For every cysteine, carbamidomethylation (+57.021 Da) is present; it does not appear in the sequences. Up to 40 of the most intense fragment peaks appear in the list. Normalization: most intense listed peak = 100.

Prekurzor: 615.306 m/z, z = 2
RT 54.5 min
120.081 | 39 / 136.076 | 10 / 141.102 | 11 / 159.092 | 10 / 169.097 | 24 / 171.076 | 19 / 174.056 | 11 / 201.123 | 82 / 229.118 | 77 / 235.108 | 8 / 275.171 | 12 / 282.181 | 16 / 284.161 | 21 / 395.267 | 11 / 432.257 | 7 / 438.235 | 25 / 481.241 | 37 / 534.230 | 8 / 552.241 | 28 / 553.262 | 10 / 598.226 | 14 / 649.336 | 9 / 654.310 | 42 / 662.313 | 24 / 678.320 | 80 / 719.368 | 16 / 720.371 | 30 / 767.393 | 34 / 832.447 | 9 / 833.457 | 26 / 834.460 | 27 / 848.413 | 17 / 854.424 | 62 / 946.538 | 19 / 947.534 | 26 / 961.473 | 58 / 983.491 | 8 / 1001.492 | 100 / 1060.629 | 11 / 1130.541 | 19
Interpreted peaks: Imm-F (120.08), Imm-Y (136.08), a2 (201.12), b2 (229.12), internal FS (235.11), y3 (275.17), y4 (438.24), y5 (553.26), y6 (654.31), y7 (767.39), y8 (854.42), y9-H2O (983.49), y9 (1001.49), y10 (1130.54)
Assignment: VEFSLTDYGAK (confidence 0.99)
Mods: none
Formula: C56H84N12O19
Cleavages seen: 8 of 10
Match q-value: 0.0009
Stretches of unproven order: G9-K11
Probably mixed in: APILIATDVASR/2 at m/z 613.86, with b2 (169.10), b3 (282.18), b4 (395.27), y4 (432.26), y7 (719.37), y8 (832.45)

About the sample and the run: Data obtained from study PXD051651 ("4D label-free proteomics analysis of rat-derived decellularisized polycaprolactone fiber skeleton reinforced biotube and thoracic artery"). Organism(s): Rattus norvegicus. Conditions of this sample: material: decellularized polycaprolactone fiber reinforced biotube. The digesting enzyme was trypsin. Fragmentation by HCD; spectra measured on Orbitrap Fusion.